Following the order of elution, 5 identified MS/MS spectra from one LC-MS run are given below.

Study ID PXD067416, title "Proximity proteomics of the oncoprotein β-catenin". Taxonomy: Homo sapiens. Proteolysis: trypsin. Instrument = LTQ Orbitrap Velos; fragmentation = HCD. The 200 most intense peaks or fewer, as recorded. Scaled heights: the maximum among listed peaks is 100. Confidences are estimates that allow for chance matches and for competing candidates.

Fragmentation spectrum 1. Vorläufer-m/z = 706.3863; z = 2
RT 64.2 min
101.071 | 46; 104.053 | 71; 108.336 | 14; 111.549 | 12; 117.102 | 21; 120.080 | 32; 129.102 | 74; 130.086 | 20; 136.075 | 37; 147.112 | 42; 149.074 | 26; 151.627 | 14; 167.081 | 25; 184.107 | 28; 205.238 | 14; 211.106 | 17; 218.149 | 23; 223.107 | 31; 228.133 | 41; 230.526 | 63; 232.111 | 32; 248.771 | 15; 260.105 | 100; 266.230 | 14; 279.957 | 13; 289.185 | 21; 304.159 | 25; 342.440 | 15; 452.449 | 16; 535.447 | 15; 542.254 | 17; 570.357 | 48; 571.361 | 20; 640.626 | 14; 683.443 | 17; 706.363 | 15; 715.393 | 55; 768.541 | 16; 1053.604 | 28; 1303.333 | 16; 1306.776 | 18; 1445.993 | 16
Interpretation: QMVGGQQLPALAAK
Estimated probability: 99%
Bond coverage: 7 of 13; Precursor neutral mass: 1410.758 Da; Order taken from the database: Q1-M2, G4-Q7, P9-L11
Labelled peaks: 147.112 -> y1, 218.149 -> y2, 289.185 -> y3, 570.357 -> y6, 683.443 -> y7, 1053.604 -> y11, 260.105 -> b2, 129.102 -> y1-H2O, 130.086 -> y1-NH3, 101.071 -> a1, 232.111 -> a2, 104.053 -> imm M, 571.361 -> y6 isotope

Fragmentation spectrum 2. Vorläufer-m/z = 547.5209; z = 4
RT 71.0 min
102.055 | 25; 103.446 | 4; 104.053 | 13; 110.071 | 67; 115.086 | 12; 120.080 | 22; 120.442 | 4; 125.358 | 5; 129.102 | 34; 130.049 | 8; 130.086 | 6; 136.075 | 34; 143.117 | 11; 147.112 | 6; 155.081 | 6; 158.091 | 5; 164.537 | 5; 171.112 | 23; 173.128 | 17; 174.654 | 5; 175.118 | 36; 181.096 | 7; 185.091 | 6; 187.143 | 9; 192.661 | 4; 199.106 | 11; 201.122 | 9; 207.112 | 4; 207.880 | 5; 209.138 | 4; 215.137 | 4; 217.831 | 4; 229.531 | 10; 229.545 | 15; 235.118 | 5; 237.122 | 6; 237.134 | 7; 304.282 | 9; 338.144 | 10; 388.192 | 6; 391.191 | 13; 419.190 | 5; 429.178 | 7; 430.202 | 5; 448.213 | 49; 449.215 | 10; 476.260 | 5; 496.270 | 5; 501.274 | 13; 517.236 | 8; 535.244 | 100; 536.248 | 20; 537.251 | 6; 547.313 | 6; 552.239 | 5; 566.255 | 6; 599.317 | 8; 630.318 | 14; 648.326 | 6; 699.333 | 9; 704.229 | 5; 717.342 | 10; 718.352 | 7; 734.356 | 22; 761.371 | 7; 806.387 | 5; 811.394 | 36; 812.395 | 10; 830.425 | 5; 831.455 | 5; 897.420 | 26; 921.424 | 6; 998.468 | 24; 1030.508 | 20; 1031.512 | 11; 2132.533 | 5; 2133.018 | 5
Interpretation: SRGSLESIAEHVDASLSGSER
Estimated probability: 99%
Bond coverage: 13 of 20; Precursor neutral mass: 2186.054 Da; Order taken from the database: S1-S4, A9-E10, H11-V12, A14-S15, S19-E20
Labelled peaks: 175.118 -> y1, 391.191 -> y3, 448.213 -> y4, 535.244 -> y5, 648.326 -> y6, 806.387 -> y8, 921.424 -> y9, 388.192 -> b4, 501.274 -> b5, 630.318 -> b6, 717.342 -> b7, 830.425 -> b8, 1030.508 -> b10, 158.091 -> y1-NH3, 430.202 -> y4-H2O, 517.236 -> y5-H2O, 699.333 -> b7-H2O, 761.371 -> b15-H2O++, 998.468 -> b20-NH3++, 173.128 -> int SL-CO, 201.122 -> int SL, 209.138 -> int HV-CO, 237.134 -> int HV, 338.144 -> int AEH, 102.055 -> imm E, 110.071 -> imm H, 449.215 -> y4 isotope, 536.248 -> y5 isotope, 537.251 -> y5 2nd isotope, 718.352 -> b7 isotope, 1031.512 -> b10 isotope

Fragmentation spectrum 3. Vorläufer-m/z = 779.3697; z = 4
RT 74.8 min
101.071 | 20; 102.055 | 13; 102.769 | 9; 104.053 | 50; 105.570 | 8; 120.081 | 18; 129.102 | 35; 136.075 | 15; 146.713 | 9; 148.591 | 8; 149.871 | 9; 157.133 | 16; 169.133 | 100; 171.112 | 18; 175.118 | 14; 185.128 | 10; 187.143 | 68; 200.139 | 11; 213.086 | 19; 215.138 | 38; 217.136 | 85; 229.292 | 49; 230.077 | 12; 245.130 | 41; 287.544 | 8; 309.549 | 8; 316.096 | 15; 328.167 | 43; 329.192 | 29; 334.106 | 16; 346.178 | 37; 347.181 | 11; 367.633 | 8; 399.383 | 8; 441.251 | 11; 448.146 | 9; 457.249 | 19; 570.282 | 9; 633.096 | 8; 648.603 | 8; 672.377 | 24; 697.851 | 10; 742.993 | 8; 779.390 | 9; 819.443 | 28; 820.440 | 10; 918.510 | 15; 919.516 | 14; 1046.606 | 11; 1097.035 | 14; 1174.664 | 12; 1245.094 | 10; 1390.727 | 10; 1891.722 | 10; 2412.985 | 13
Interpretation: LMTIMDSMNDQELDSTDGAKVFSKQPGR
Estimated probability: 90%
Bond coverage: 11 of 27; Precursor neutral mass: 3113.450 Da; Order taken from the database: L1-M2, I4-S15, T16-D17, G18-A19, S23-K24, P26-G27
Labelled peaks: 175.118 -> y1, 329.192 -> y3, 457.249 -> y4, 672.377 -> y6, 819.443 -> y7, 918.510 -> y8, 1046.606 -> y9, 1174.664 -> y11, 1390.727 -> y13, 245.130 -> b2, 346.178 -> b3, 328.167 -> b3-H2O, 441.251 -> b4-H2O, 217.136 -> a2, 187.143 -> int TI-CO, 200.139 -> int AK, 215.138 -> int TI, 230.077 -> int ND, 316.096 -> int MDS-H2O, 334.106 -> int MDS, 448.146 -> int DSMN, 101.071 -> imm Q, 102.055 -> imm E, 104.053 -> imm M, 120.081 -> imm F, 347.181 -> b3 isotope, 820.440 -> y7 isotope, 919.516 -> y8 isotope

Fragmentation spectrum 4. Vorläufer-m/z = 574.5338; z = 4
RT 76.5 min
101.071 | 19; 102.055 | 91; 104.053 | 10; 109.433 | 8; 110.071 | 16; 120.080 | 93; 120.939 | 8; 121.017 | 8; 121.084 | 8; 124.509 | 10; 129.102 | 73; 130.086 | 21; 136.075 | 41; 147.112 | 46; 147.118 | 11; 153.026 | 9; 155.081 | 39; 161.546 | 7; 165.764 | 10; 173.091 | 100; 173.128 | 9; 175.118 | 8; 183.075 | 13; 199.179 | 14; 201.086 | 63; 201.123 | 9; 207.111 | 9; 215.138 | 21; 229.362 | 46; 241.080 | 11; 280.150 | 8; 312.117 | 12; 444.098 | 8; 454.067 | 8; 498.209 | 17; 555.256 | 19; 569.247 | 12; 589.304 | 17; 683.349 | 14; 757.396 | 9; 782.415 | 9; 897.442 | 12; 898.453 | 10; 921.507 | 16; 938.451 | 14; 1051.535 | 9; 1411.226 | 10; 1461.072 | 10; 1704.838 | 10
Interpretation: AEEAEELRLDLEDVKNMYK
Estimated probability: 90%
Bond coverage: 7 of 18; Precursor neutral mass: 2294.106 Da; Order taken from the database: A1-E2, E3-E5, E6-E12, N16-Y18
Labelled peaks: 147.112 -> y1, 555.256 -> y4, 683.349 -> y5, 782.415 -> y6, 897.442 -> y7, 589.304 -> y14+++, 201.086 -> b2, 129.102 -> y1-H2O, 130.086 -> y1-NH3, 183.075 -> b2-H2O, 312.117 -> b3-H2O, 173.091 -> a2, 102.055 -> imm E, 104.053 -> imm M, 136.075 -> imm Y, 898.453 -> y7 isotope

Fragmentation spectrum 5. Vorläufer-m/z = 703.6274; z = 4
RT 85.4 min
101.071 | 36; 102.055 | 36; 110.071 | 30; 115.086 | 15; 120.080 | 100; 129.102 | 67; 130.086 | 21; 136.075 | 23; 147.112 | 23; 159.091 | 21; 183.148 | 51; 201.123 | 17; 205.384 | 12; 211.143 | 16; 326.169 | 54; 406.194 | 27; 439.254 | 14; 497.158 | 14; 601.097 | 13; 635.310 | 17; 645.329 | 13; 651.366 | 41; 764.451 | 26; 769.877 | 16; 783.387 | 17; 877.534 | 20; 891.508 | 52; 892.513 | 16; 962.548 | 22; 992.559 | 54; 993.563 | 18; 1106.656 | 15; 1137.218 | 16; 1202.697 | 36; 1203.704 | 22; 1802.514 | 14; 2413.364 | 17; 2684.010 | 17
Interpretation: SHLRQLGVAESESSGAPIDLLYELVK
Estimated probability: 90%
Bond coverage: 9 of 25; Precursor neutral mass: 2810.480 Da; Order taken from the database: S1-V8, E10-G15, P17-I18, Y22-V25
Labelled peaks: 147.112 -> y1, 651.366 -> y5, 764.451 -> y6, 877.534 -> y7, 992.559 -> y8, 1202.697 -> y10, 891.508 -> b8, 962.548 -> b9, 769.877 -> b15++, 129.102 -> y1-H2O, 130.086 -> y1-NH3, 645.329 -> b12-H2O++, 326.169 -> int PID, 406.194 -> int LYE, 439.254 -> int PIDL, 101.071 -> imm Q, 102.055 -> imm E, 110.071 -> imm H, 136.075 -> imm Y, 892.513 -> b8 isotope, 993.563 -> y8 isotope, 1203.704 -> y10 isotope